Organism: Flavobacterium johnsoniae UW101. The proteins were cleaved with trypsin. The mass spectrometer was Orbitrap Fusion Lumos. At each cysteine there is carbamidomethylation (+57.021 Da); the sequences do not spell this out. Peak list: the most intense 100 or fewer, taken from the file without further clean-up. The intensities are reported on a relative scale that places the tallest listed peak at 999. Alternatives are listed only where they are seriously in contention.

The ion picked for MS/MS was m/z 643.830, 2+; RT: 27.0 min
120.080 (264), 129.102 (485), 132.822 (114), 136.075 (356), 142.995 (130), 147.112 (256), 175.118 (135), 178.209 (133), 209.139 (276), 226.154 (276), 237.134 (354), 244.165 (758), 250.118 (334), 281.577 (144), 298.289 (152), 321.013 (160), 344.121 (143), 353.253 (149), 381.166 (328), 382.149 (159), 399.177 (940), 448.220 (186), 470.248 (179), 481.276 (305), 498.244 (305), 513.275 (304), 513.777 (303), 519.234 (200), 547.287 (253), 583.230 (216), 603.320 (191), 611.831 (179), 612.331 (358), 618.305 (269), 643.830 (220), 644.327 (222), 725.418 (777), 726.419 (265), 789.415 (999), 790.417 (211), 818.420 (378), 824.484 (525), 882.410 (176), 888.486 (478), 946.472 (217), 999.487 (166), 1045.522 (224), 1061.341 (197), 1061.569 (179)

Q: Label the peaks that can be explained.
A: 147.11 is y1 +K | 244.17 is y2 +P | 448.22 is y4 +GM(+15.99) | 547.29 is y5 +V | 789.42 is y7 +IE | 888.49 is y8 +V | 513.28 is y9++ +H | 399.18 is b3 +FNH | 498.24 is b4 +V | 129.10 is y1-H2O | 226.15 is y2-H2O | 612.33 is y6-CH4SO | 725.42 is y7-CH4SO | 824.48 is y8-CH4SO | 481.28 is y9-CH4SO++ | 381.17 is b3-H2O | 382.15 is b3-NH3 | 470.25 is a4 | 611.83 is precursor-CH4SO++ | 643.83 is precursor++ | 120.08 is Imm-F | 513.78 is y9++ M+1 | 644.33 is precursor++ M+1 | 726.42 is y7-CH4SO M+1 | 790.42 is y7 M+1

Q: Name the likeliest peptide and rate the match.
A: FNHVIEVGM(+15.99)PK, 99%